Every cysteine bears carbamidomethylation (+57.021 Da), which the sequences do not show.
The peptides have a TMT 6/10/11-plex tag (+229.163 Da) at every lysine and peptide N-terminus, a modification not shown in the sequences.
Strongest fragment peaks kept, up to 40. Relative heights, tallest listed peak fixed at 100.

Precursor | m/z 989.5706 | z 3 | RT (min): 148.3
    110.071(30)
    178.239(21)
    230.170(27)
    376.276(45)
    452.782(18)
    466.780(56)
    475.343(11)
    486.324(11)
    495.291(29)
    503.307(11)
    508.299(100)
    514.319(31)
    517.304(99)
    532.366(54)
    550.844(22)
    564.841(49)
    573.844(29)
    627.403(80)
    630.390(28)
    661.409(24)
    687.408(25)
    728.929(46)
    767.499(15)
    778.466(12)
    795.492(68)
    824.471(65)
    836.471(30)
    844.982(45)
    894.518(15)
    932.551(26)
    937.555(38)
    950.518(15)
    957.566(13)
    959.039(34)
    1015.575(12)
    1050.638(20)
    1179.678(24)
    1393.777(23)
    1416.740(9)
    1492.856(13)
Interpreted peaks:
376.28: y1
475.34: y2
532.37: y3
661.41: y4
824.47: y5
937.56: y6
1050.64: y7
1179.68: y8
1393.78: y10
1492.86: y11
514.32: b3
627.40: b4
795.49: b6
932.55: b7
466.78: b7 2+
517.30: b8 2+
573.84: b9 2+
630.39: b10 2+
687.41: b11 2+
844.98: b14 2+
894.52: b15 2+
959.04: b16 2+
1015.58: b17 2+
778.47: b6-NH3
508.30: b8-H2O 2+
564.84: b9-H2O 2+
728.93: b12-H2O 2+
836.47: b14-NH3 2+
950.52: b16-NH3 2+
486.32: a3
767.50: a6
110.07: immonium H
230.17: cleaved tag
Likeliest peptide: GQVLPAHTLLNTVDVELIYEGVK (prob. 0.99)
Modified residues: only the fixed ones
Monoisotopic mass: 2965.6894 Da
Backbone bonds with an ion: 19 of 22
Observed mass: 2965.690 Da
Stretches of unproven order: G1-V3, P5-A6

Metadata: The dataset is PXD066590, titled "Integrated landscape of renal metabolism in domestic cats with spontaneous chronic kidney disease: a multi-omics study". The analysed material came from Felis catus. Experimental condition: material: kidney medulla. Digestion: trypsin. The instrument in this experiment was Orbitrap Fusion Lumos.